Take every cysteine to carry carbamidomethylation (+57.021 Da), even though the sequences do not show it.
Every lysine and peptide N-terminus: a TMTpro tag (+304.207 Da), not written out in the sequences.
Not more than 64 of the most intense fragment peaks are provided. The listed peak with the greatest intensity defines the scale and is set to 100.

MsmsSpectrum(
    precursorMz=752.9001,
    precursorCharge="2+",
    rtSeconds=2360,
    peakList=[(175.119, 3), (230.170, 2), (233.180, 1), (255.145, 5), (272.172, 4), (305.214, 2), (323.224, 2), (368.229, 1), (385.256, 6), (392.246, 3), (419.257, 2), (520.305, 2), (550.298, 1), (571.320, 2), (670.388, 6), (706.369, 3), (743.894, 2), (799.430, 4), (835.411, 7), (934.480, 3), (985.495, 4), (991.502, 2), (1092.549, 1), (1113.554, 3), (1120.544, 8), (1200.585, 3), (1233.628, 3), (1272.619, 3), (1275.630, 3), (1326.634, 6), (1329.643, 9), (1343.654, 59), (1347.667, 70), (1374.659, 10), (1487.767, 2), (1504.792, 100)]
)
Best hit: SQGEEVGELPR
Estimated probability: 99%
Elemental formula: C57[13C]7H106N16[15N]2O23 | Precursor error: +0.2 ppm | Explained intensity: 50% | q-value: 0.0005 | Specificity: one end was not made by the enzyme
Fragment annotation:
1504.792,precursor
1120.544,b8
835.411,b5
385.256,y3
670.388,y6
255.145,y2-NH3
799.430,y7
272.172,y2
985.495,y9
1233.628,b9
1113.554,y10
392.246,b1
934.480,b6
175.119,y1
706.369,b4
743.894,precursor-H2O++
991.502,b7
571.320,y5
520.305,b2
305.214,cleaved tag
1092.549,a8
368.229,y3-NH3

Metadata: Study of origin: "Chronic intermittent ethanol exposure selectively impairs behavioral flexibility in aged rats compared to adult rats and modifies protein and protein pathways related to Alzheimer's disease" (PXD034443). Sample species: Rattus norvegicus. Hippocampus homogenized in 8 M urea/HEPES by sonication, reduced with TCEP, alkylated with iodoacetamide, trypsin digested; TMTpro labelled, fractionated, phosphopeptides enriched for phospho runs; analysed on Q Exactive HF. Experimental condition: material: hippocampus; time: aged (70 weeks old at start); tmt mix: ethanol gavage and water gavage rats; fraction: 5. Protease for the digest: trypsin. Instrument | Q Exactive HF.